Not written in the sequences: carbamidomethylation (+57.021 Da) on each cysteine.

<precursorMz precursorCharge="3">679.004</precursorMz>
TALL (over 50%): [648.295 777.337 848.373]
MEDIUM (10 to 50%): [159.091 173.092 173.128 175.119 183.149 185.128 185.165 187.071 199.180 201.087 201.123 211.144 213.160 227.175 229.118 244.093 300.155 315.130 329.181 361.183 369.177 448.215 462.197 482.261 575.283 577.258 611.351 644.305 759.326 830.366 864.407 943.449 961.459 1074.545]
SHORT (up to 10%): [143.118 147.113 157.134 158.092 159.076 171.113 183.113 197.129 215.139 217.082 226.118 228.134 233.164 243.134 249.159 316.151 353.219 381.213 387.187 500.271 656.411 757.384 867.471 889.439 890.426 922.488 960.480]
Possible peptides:
  ADQFLSIDALIAEAESGER, probability 99%
Molecular formula: C87H139N23O33
Calculated mass: 2033.9906 Da
Bonds covered: 14 of 18
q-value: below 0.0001
Stretches of unproven order: A1-D2, S6-D8, G17-E18
Peak identities: [(175.119, "y1"), (361.183, "y3"), (448.215, "y4"), (577.258, "y5"), (648.295, "y6"), (777.337, "y7"), (848.373, "y8"), (187.071, "b2"), (315.130, "b3"), (462.197, "b4"), (575.283, "b5"), (890.426, "b8"), (961.459, "b9"), (1074.545, "b10"), (158.092, "y1-NH3"), (759.326, "y7-H2O"), (830.366, "y8-H2O"), (644.305, "b6-H2O"), (757.384, "b7-H2O"), (943.449, "b9-H2O"), (159.076, "a2"), (157.134, "AL-CO internal"), (173.092, "AE-CO internal"), (173.128, "LS-CO internal"), (183.113, "LS-H2O internal"), (185.128, "AL internal"), (199.180, "LI-CO internal"), (201.087, "AE internal"), (201.123, "LS internal"), (217.082, "ES internal"), (227.175, "LI internal"), (229.118, "ID internal"), (244.093, "DQ internal"), (300.155, "IDA internal"), (316.151, "SID internal"), (387.187, "SIDA internal")]

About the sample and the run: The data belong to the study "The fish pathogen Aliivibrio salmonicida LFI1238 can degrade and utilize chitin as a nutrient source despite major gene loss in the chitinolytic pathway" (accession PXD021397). Sample from Aliivibrio salmonicida LFI1238. Sample conditions: strain: LFI1238; medium: minimal medium with 1% beta-chitin as sole carbon source; time: mid-exponential phase. Digestion enzyme: trypsin. Spectra were acquired by HCD fragmentation; the instrument was Q Exactive.